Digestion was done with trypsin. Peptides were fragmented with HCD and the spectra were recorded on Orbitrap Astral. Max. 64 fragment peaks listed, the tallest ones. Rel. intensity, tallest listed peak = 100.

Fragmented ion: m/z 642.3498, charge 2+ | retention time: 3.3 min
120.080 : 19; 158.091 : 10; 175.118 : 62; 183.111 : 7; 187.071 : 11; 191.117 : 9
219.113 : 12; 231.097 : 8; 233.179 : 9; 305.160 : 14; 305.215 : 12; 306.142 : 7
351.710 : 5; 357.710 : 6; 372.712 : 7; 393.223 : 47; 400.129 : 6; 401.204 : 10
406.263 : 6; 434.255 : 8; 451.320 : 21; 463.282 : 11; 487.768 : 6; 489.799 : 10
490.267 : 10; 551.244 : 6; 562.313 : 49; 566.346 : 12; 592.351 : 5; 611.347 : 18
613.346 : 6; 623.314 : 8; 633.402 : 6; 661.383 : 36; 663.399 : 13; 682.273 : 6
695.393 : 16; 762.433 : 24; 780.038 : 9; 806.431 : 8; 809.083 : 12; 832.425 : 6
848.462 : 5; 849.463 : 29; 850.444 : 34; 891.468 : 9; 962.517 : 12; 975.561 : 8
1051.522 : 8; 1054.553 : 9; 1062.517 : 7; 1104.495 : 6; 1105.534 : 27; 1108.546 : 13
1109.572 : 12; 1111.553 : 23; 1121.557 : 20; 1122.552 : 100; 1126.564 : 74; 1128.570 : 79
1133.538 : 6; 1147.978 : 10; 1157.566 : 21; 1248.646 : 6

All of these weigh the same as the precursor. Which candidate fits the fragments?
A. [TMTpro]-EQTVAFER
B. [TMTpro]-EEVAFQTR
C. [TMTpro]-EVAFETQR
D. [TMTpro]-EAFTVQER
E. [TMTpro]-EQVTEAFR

Answer: E
The matched b and y ions number 6 for A, 4 for B, 4 for C, 4 for D and 11 for E.

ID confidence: almost certain, 99%
Fragment ions: {"175.12": "y1", "562.31": "b2", "393.22": "y3", "661.38": "b3", "850.44": "y7", "762.43": "b4", "120.08": "imm F", "305.16": "y2-NH3", "962.52": "b6", "1109.57": "b7", "305.22": "intact tag", "158.09": "y1-NH3", "401.20": "VTEA internal", "891.47": "b5", "623.31": "y5", "434.26": "b1", "832.43": "y7-H2O", "406.26": "a1"}